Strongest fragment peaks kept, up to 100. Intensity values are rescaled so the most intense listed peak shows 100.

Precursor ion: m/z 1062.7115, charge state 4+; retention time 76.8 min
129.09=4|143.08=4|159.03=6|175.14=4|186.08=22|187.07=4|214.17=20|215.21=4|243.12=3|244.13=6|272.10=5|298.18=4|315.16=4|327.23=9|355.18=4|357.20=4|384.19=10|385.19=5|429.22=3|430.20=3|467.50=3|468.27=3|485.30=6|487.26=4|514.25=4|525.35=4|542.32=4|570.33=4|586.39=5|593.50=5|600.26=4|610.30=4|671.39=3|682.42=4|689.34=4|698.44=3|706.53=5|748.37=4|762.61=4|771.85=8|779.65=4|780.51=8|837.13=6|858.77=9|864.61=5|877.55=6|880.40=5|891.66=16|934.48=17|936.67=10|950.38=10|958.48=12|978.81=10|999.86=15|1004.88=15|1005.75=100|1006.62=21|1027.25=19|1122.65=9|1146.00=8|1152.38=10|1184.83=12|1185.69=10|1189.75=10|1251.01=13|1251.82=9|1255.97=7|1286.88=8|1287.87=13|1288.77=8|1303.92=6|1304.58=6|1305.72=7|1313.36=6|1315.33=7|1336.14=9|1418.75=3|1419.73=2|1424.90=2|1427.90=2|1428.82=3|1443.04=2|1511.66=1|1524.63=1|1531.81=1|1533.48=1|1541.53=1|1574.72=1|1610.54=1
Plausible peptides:
#1 NVLGWQDANSTEFDPTTS[Phospho]HPVVVDM[Oxidation]PEHNPGQMGGTMR - weak
#2 NVLGWQDANSTEFDPTT[Phospho]SHPVVVDM[Oxidation]PEHNPGQMGGTMR - very weak
#3 NVLGWQDANSTEFDPT[Phospho]TSHPVVVDM[Oxidation]PEHNPGQMGGTMR - very weak
Positional isomers that this scan does not fully resolve.
Protein: CTP synthase 1 (CTPS1, P17812); Measured neutral mass: 4246.817 Da
Marked peaks for the first candidate: 159.03 (immonium W) | 175.14 (y1) | 186.08 (a2) | 214.17 (b2) | 327.23 (b3) | 384.19 (b4) | 542.32 (a5) | 570.33 (b5) | 593.50 (y11²⁺) | 698.44 (b6) | 706.53 (y13²⁺) | 858.77 (y23³⁺ or y24-H3PO4³⁺) | 934.48 (y9) | 936.67 (y17²⁺) | 978.81 (y26³⁺) | 1146.00 (y31³⁺) | 1189.75 (b22-H3PO4²⁺) | 1287.87 (y23²⁺) | 1336.14 (y24²⁺) | 1418.75 (b26-H3PO4²⁺)

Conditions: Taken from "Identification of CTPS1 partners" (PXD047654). This sample is of Homo sapiens origin. The sample: strain: HEK293T; material: cells; extract: GFP-Trap immunoprecipitate, on-bead tryptic digest. Protein digestion was performed with trypsin. Mass spectrometer Orbitrap Fusion, fragmentation HCD. Fragment tolerance: 0.5 m/z.